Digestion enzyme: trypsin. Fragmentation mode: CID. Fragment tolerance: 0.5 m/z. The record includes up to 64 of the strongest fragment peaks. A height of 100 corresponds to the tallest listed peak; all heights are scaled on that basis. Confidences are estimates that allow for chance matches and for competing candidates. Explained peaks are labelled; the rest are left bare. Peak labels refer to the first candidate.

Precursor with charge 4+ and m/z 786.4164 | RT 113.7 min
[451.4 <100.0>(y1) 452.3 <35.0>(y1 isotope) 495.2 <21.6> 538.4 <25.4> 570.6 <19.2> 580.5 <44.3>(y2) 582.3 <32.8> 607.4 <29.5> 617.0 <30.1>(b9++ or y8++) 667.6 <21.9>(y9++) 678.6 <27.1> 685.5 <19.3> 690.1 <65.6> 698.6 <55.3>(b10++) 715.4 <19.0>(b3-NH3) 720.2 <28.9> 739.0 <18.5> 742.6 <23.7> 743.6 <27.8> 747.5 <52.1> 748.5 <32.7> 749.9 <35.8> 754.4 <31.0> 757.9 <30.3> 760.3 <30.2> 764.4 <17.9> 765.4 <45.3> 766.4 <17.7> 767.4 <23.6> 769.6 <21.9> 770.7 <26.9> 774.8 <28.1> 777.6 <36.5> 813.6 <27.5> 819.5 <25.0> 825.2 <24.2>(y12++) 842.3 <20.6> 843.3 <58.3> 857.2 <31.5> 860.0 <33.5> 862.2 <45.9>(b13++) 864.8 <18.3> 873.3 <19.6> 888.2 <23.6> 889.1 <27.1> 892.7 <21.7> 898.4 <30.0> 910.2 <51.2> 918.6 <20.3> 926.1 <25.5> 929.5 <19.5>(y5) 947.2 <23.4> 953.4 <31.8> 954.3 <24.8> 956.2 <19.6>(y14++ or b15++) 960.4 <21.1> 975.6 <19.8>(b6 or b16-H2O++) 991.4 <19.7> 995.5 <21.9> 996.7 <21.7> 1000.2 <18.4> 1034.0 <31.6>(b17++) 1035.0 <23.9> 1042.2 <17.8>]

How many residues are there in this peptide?
Residue count: 23.

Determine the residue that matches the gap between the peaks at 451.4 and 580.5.
The residue mass of glutamate (E) is 129.0, which matches the gap of 129.1.

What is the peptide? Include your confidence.
IK[+304.2071]WGDAGAEYVVESTGVFTTM[+15.9949]EK[+304.2071] [99%]

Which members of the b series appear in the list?
b10, b13 and b17.

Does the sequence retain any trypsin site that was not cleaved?
Count: 1. Location: after K2.

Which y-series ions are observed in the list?
y1, y2, y5, y9 and y12.

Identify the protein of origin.
Glyceraldehyde-3-phosphate dehydrogenase (GAPDH, P04406), residues 85 to 107.